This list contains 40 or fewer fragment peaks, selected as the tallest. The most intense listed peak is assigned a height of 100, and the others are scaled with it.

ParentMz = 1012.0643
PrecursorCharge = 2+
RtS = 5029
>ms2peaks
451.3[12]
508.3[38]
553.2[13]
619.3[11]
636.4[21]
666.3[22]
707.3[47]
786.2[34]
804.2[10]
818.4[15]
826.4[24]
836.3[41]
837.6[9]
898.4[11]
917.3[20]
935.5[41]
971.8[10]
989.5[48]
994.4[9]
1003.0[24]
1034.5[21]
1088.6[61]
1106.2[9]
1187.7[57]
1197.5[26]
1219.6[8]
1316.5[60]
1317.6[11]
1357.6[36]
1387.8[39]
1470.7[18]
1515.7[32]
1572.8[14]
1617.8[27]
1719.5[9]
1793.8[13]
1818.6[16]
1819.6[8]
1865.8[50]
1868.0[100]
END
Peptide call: [+304.2071]-TFLC[+57.0215]YVVEAQGK[+304.2071]
Estimated probability: 99%
Alternative assignments: none
Mass error: +1.7 ppm
Explained intensity: 71%
Protein: C->U-editing enzyme APOBEC-2 (APOBEC2, Q9Y235)
Residues: 68-79
Assigned peaks:
y1: 451.3
y2: 508.3
b2: 553.2
y3-NH3: 619.3
y3: 636.4
b3: 666.3
y4: 707.3
y5-H2O: 818.4
b4: 826.4
y5: 836.3
y6: 935.5
b5: 989.5
precursor-H2O++: 1003.0
y7: 1034.5
b6: 1088.6
b7: 1187.7
y8: 1197.5
b8: 1316.5
b8 isotope: 1317.6
y9: 1357.6
b9: 1387.8
y10: 1470.7
b10: 1515.7
b11: 1572.8
y11: 1617.8

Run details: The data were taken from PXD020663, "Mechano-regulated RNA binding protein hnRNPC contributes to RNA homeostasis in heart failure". Sample species: Homo sapiens. The enzyme used for digestion was trypsin. Mass spectrometer Orbitrap Fusion Lumos, fragmentation CID. Fragments were measured at unit resolution, so match them within 0.5 m/z.